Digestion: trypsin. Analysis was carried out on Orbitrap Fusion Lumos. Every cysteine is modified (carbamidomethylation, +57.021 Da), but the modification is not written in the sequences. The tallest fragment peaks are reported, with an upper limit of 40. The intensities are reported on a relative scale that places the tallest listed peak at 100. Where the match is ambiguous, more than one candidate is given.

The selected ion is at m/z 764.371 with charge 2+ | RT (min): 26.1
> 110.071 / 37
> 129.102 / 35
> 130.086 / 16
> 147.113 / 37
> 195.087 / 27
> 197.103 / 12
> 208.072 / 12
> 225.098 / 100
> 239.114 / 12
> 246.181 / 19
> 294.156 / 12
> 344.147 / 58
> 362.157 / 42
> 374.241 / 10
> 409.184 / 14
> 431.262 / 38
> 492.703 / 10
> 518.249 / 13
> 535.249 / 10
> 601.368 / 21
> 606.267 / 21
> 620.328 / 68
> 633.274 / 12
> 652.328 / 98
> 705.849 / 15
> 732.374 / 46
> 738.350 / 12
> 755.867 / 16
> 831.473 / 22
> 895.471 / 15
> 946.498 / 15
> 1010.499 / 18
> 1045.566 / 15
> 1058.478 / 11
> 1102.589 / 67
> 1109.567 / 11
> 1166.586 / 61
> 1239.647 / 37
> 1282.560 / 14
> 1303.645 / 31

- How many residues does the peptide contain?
  Number of residues: 15.

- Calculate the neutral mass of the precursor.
  1526.727 Da [(m/z − 1.00728) × 2].

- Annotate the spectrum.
  147.113 = y1 +K, 246.181 = y2 +V, 374.241 = y4 +GA, 431.262 = y5 +G, 601.368 = y7 +GI, 895.471 = y9 +FM[Oxidation], 1010.499 = y10 +D, 1109.567 = y11 +V, 1166.586 = y12 +G, 1303.645 = y13 +H, 652.328 = y13^2, 225.098 = b2 +SH, 362.157 = b3 +H, 518.249 = b5 +GV, 633.274 = b6 +D, 492.703 = b9^2 +FM[Oxidation]G, 606.267 = b12^2 +IGG, 1282.560 = b13 +A, 129.102 = y1-18, 130.086 = y1-17, 831.473 = y9-64, 946.498 = y10-64, 1045.566 = y11-64, 1102.589 = y12-64, 1239.647 = y13-64, 620.328 = y13-64^2, 344.147 = b3-18, 197.103 = a2, 732.374 = precursor-64^2, 195.087 = HG internal, 294.156 = HGV internal, 409.184 = HGVD internal, 110.071 = immonium H

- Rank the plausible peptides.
  SHHGVDFM[Oxidation]GIGGAVK (99%)

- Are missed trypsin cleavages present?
  None were missed.

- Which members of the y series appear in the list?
  y1, y2, y4, y5, y7, y9, y10, y11, y12 and y13.

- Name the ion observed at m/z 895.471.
  m/z 895.471 represents y9, namely the last 9 residues (FMGIGGAVK), charge 1+.

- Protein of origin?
  Transglycosylase (CTM59_02325, A0A2M8TM29), residues 123 to 137 (other genes whose proteins hold it: 12).